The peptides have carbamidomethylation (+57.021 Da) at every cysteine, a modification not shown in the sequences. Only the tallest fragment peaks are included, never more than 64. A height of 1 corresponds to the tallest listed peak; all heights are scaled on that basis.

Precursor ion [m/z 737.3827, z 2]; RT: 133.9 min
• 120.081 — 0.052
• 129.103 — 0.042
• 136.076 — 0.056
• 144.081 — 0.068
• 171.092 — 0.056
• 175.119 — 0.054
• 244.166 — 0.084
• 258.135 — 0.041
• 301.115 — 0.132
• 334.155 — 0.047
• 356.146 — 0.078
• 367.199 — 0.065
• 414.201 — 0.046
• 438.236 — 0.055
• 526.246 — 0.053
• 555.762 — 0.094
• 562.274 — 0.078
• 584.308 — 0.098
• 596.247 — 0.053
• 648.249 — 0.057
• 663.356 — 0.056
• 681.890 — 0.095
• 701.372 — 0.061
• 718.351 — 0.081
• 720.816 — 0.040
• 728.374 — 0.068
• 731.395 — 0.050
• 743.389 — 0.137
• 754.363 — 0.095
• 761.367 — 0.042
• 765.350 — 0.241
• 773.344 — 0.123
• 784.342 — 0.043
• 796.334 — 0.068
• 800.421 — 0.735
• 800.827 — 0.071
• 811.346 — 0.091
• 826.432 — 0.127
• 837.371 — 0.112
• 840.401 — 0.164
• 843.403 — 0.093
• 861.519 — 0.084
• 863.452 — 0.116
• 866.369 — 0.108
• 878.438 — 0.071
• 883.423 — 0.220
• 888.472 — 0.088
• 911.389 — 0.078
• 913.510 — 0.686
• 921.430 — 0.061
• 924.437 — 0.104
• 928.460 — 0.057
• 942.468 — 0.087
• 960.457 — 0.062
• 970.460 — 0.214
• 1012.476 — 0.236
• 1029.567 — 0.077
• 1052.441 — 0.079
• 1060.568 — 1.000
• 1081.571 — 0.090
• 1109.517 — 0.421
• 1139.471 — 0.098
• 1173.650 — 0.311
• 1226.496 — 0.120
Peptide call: DGQLFLGGFQHVR [firm, 99%]
Modifications: none
Molecular formula: C67H100N20O18
Monoisotopic mass: 1472.7524 Da
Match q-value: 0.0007
Species: Toxoplasma gondii
Measured neutral mass: 1472.751 Da
Labelled peaks:
- F immonium, 120.081
- y1, 175.119
- b3, 301.115
- b4, 414.201
- p-18(2+), 728.374
- y6, 743.389
- y7, 800.421
- y8, 913.510
- y9, 1060.568
- y10, 1173.650

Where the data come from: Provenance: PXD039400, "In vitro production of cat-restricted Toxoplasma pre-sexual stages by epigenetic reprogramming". The study's record names Homo sapiens and Toxoplasma gondii RH. Cleaved with trypsin. Instrument used: Q Exactive HF.